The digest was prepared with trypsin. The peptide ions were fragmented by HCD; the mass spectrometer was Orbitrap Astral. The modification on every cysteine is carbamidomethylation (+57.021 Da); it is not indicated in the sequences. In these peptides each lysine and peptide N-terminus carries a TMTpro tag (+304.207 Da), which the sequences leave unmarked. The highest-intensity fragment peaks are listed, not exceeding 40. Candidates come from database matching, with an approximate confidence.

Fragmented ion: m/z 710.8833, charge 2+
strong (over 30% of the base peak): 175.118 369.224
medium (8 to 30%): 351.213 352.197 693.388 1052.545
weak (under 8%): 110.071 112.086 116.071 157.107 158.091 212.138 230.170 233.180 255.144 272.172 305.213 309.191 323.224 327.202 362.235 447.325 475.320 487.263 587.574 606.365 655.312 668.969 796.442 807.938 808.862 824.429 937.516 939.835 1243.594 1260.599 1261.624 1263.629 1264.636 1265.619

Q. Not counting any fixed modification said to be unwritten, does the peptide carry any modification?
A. None.

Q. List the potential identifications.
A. GLMSMIDPPR (99%)

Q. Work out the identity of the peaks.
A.
112.086: imm(R-NH3)
157.107: y1-H2O
158.091: y1-NH3
175.118: y1
255.144: y2-NH3
272.172: y2
305.213: tag ion
351.213: y3-H2O
352.197: y3-NH3
362.235: b1
369.224: y3
447.325: a2
475.320: b2
606.365: b3
693.388: b4
796.442: a5
824.429: b5
937.516: b6
1052.545: b7

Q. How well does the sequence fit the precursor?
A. Since the calculated m/z is 710.8842, the error works out to -1.3 ppm.

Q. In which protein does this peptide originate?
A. Sodium/potassium-transporting ATPase subunit alpha-2 (ATP1A2, P50993), residues 584 to 593 (other genes whose proteins hold it: 1).

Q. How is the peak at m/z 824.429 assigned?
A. m/z 824.429 = b5; the first 5 residues (GLMSM), charge 1+.

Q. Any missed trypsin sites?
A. None present.